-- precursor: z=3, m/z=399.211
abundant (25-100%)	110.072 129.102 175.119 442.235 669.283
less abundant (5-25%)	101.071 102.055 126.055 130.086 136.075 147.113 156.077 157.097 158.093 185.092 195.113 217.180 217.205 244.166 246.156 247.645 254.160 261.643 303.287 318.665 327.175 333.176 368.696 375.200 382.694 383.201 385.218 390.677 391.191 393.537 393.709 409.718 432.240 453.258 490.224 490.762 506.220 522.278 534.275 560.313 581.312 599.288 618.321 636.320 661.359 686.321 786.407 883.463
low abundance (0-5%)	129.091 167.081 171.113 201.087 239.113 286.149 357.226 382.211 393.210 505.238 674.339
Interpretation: RVEHNQVGEK
Assignment confidence: 99%
Modified residues: none | Monoisotopic mass: 1194.6105 Da | Explained intensity: 41% | Bond coverage: 6 of 9 | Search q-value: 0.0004 | From protein: Isoform Gamma of Lamina-associated polypeptide 2, isoforms beta/gamma (TMPO, P42167-2) | Position in protein: 216-225
Ion assignments:
| m/z | ion |
|---|---|
| 147.11 | y1 |
| 333.18 | y3 |
| 432.24 | y4 |
| 674.34 | y6 |
| 385.22 | b3 |
| 522.28 | b4 |
| 261.64 | b4 2+ |
| 636.32 | b5 |
| 318.67 | b5 2+ |
| 382.69 | b6 2+ |
| 129.10 | y1-H2O |
| 130.09 | y1-NH3 |
| 357.23 | a3 |
| 393.21 | precursor-H2O 3+ |
| 393.54 | precursor-NH3 3+ |
| 101.07 | Imm-Q |
| 102.06 | Imm-E |
| 110.07 | Imm-H |
Probably mixed in: KSPPPAKDEAR (3+, m/z 399.22): y1 175.12, y2 246.16, y3 375.20, y4 490.22, y5 618.32, y7 786.41, y8 883.46

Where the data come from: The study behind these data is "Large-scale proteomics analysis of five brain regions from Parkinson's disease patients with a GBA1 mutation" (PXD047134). The sample is from Homo sapiens. Protease for the digest: trypsin. Spectra were acquired by HCD fragmentation; the instrument was Q Exactive HF.